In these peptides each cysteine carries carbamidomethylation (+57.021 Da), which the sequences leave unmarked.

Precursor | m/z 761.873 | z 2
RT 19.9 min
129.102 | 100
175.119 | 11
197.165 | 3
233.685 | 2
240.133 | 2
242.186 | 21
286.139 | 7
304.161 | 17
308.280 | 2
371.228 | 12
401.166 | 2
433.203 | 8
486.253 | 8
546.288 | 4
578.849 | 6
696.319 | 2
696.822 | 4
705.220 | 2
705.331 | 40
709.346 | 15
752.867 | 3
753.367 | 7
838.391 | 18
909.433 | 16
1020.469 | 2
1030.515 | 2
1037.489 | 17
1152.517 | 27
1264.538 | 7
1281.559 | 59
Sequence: IKEDQAEYLEER (high)
Modified residues: none | Chemical formula: C65H103N17O25 | Calculated mass: 1521.7311 Da | Matched intensity: 68% | Bond coverage: 11 of 11 | Neutral mass: 1521.731 Da | Termini: one end was not made by the enzyme | Order taken from the database: none
Assignments: 175.119 is y1, 304.161 is y2, 433.203 is y3, 546.288 is y4, 709.346 is y5, 838.391 is y6, 909.433 is y7, 1037.489 is y8, 1152.517 is y9, 1281.559 is y10, 705.331 is y11++, 242.186 is b2, 371.228 is b3, 486.253 is b4, 1020.469 is y8-NH3, 1264.538 is y10-NH3, 696.319 is y11-H2O++, 696.822 is y11-NH3++, 752.867 is prec-H2O++

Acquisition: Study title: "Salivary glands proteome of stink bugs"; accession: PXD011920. Experimental condition: material: salivary glands (mature females); extract: soluble protein, trypsin digest. The protease used was trypsin. Spectra were acquired on Q Exactive Plus.